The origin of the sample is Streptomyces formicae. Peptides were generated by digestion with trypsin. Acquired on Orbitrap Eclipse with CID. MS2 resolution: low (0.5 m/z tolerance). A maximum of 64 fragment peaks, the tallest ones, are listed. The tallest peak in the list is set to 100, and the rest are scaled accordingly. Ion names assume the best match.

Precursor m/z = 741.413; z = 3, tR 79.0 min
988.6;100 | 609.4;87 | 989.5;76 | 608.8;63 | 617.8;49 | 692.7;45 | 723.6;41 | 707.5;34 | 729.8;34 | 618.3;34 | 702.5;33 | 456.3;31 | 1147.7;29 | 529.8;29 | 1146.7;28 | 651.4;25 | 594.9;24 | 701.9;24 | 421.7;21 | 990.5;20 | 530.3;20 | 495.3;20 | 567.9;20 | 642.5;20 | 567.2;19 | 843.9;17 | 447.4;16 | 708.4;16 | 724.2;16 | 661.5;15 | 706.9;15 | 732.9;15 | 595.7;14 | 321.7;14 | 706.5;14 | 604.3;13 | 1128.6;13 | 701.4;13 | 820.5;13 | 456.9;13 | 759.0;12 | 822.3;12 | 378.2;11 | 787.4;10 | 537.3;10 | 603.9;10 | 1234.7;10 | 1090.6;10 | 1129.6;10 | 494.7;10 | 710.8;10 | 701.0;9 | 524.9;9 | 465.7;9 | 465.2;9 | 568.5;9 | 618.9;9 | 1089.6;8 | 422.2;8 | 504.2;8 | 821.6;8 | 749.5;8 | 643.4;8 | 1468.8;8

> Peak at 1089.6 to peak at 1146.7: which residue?
Observed 57.1, residue mass 57.0, matched to glycine (G).

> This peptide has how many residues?
Residue count: 18.

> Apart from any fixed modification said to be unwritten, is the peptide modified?
Yes, record a TMTpro tag on the N-terminus.

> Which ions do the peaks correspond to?
b3^2 at 321.7, b4^2 at 378.2, b5^2 at 421.7, y9^2 at 494.7, y4 at 537.3, b9^2 at 617.8, b3 at 642.5, b3 M+1 at 643.4, b11^2 at 701.9, y6 at 707.5, y6 M+1 at 708.4, b12-H2O^2 at 749.5, b13^2 at 787.4, y7 at 820.5, y7 M+1 at 821.6, b14^2 at 843.9, y9 at 988.6, y9 M+1 at 989.5, y10 at 1089.6, y11 at 1146.7, b9 at 1234.7

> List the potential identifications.
* (tmtpro)-VTHISSFGTPALGLAQYR - very strong

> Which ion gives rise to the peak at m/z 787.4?
The identity of the m/z 787.4 peak is b13^2: the first 13 residues (VTHISSFGTPALG), charge 2+.

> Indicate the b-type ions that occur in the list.
b3, b4, b5, b9, b11, b13 and b14.